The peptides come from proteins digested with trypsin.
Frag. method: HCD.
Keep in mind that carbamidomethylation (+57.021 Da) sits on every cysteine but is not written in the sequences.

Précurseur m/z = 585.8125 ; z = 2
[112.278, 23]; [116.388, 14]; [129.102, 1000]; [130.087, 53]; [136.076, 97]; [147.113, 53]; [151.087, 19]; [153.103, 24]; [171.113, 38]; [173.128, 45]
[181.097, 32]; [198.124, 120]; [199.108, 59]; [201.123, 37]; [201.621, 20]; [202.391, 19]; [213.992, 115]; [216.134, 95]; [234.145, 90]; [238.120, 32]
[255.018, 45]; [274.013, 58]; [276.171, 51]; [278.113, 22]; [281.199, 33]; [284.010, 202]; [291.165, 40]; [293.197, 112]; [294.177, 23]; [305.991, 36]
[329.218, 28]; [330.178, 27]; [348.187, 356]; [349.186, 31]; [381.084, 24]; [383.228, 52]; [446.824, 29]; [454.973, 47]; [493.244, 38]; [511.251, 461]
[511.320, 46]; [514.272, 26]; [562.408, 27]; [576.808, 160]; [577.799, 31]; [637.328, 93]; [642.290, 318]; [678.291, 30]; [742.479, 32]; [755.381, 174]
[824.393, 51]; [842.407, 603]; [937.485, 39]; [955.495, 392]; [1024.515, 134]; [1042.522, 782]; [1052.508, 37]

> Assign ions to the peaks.
147.113 [y1], 234.145 [y2], 291.165 [y3], 348.187 [y4], 511.251 [y5], 642.290 [y6], 755.381 [y7], 842.407 [y8], 955.495 [y9], 1042.522 [y10], 216.134 [b2], 329.218 [b3], 937.485 [b9], 1024.515 [b10], 129.102 [y1-18], 130.087 [y1-17], 330.178 [y4-18], 493.244 [y5-18], 824.393 [y8-18], 198.124 [b2-18], 199.108 [b2-17], 511.320 [b5-18], 576.808 [parent-18^2], 173.128 [internal SI-28], 201.123 [internal SI], 278.113 [internal YGG], 136.076 [Imm-Y]

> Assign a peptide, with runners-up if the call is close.
KSISLMYGGSK - confident

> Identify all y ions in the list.
y1, y2, y3, y4, y5, y6, y7, y8, y9 and y10.

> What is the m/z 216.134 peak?
m/z 216.134: b2, the first 2 residues (KS), charge 1+.